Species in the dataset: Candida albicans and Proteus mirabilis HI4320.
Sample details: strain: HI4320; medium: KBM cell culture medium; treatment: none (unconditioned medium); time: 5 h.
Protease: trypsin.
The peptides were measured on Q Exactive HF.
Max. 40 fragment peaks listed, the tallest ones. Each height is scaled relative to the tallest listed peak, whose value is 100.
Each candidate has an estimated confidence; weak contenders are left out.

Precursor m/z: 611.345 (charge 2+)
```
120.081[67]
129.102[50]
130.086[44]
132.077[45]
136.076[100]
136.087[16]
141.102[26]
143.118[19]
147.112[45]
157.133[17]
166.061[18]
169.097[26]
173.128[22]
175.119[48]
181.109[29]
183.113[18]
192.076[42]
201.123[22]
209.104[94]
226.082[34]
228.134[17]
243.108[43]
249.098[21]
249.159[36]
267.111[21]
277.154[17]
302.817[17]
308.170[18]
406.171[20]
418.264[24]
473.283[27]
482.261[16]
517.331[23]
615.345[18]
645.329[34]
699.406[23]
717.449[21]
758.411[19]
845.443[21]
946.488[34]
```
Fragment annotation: 129.102 is y_1-H2O+; 130.086 is y_1-NH3+; 136.076 is Imm-Y; 147.112 is y_1+; 226.082 is b_2-NH3+; 243.108 is b_2+; 406.171 is b_3+; 418.264 is y_4+; 517.331 is y_5+; 717.449 is y_7+
Potential peptides:
* NQYVTVVGTIK | 99%
Elemental formula: C55H92N14O17; Calculated monoisotopic mass: 1220.6765 Da; Matched intensity: 32%; Cleavages seen: 6 of 10; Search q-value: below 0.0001; Protein: Lipoprotein (PMI1165, B4EVV2); Residues: 115-125; Protein's organism: Proteus mirabilis; Residues the ladder does not order: N1-Q2, T5-V6, G8-I10
Another precursor seems to contribute: LYTSLGDAAVGR [z=2] - 175.119 is y_1+; 277.154 is b_2+; 473.283 is y_5+; 645.329 is y_7+; 758.411 is y_8+; 845.443 is y_9+; 946.488 is y_10+